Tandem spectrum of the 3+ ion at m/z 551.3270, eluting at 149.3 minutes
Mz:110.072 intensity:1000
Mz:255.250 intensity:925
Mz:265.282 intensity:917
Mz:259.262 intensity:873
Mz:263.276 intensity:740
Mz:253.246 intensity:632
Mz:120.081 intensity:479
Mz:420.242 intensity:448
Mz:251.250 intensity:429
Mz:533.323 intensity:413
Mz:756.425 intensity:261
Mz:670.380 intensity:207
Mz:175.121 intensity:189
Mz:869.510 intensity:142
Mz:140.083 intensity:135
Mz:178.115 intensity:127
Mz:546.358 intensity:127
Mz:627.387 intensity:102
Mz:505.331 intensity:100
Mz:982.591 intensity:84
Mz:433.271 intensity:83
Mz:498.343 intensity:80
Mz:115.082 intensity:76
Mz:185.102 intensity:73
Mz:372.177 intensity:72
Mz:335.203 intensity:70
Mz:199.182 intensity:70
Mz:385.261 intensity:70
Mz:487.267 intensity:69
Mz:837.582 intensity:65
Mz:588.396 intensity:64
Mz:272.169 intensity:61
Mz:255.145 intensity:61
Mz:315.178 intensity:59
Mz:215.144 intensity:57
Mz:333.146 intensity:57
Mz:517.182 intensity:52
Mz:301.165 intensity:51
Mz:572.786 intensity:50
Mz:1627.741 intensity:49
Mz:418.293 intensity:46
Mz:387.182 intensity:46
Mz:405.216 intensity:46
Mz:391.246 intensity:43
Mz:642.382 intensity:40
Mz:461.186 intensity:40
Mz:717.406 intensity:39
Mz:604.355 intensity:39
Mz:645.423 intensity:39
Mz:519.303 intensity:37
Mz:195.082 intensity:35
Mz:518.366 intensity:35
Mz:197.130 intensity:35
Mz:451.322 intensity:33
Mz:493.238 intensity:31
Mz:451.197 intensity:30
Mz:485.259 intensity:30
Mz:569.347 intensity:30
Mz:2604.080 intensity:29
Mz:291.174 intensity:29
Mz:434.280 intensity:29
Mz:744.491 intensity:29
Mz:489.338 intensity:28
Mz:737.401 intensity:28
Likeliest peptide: (+304.21)-DLHLLEEIIPR (99%)
Modifications: a TMTpro tag on the N-terminus
Chemical formula: C69[13C]7H127N17[15N]2O21
Monoisotopic mass: 1650.9629 Da
Share of listed intensity explained: 32%
Cleavages seen: 10 of 10
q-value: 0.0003
Stretches of unproven order: none
Annotated peaks:
175.12: y(1)
272.17: y(2)
385.26: y(3)
498.34: y(4)
627.39: y(5)
756.43: y(6)
869.51: y(7)
982.59: y(8)
420.24: b(1)
533.32: b(2)
670.38: b(3)
255.15: y(2)-NH3
505.33: a(2)
642.38: a(3)
372.18: LEE internal
485.26: LLEE internal
110.07: imm(H)

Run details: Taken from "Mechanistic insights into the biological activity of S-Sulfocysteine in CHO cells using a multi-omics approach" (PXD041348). The biological source of the sample is Cricetulus griseus. Sample details: run type: fraction series; strain: CHO-K1 GS; material: cells; extract: tryptic peptides, high pH reversed-phase fraction; fraction: fraction 3. The protease used was trypsin. The spectra were recorded on timsTOF Pro.